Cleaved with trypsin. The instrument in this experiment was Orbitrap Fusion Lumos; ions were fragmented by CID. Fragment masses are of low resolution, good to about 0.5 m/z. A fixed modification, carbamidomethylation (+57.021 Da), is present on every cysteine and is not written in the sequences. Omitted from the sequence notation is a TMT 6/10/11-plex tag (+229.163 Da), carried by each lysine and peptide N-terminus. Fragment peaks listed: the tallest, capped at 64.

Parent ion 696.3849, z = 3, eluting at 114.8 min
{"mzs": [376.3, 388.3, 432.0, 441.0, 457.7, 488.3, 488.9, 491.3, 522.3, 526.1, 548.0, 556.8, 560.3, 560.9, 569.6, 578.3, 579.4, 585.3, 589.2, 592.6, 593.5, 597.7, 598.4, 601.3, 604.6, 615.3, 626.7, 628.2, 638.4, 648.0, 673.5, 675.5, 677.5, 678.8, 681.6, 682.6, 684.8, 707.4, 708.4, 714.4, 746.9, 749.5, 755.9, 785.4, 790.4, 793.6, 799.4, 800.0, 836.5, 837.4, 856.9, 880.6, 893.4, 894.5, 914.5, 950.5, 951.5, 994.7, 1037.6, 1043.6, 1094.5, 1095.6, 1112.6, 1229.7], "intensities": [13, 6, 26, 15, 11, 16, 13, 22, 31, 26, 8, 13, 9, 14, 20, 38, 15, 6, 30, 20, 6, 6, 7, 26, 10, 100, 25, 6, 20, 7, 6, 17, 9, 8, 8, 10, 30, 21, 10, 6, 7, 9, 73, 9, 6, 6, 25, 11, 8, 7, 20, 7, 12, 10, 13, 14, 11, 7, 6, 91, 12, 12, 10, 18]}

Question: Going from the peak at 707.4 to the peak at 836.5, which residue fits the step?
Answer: The match is glutamate (E): gap 129.1, residue mass 129.0.

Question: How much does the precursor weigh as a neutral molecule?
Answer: The neutral mass is 2086.133 Da, from (m/z − 1.00728) × 3.

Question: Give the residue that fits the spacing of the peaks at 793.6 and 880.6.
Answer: The match is serine (S): gap 87.0, residue mass 87.0.

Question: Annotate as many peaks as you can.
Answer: b13^2 755.9 | y3 578.3 | b10-H2O^2 589.2 | b8^2 526.1 | b14^2 799.4 | b11^2 626.7 | y2 491.3 | y4 707.4 | b15^2 856.9 | b9^2 569.6 | b6^2 441.0 | y3 isotope 579.4 | y7 950.5 | y1 376.3 | y6 893.4 | y9 1094.5 | y7 isotope 951.5 | y4 isotope 708.4 | y10^2 604.6 | y3-H2O or b9-H2O^2 560.3 | y9^2 548.0 | y5 836.5 | b6 880.6 | y11^2 648.0 | y8 1037.6 | b5 793.6 | b10^2 597.7

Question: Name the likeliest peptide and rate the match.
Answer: LHLSLSLGSGGEESDK [0.99]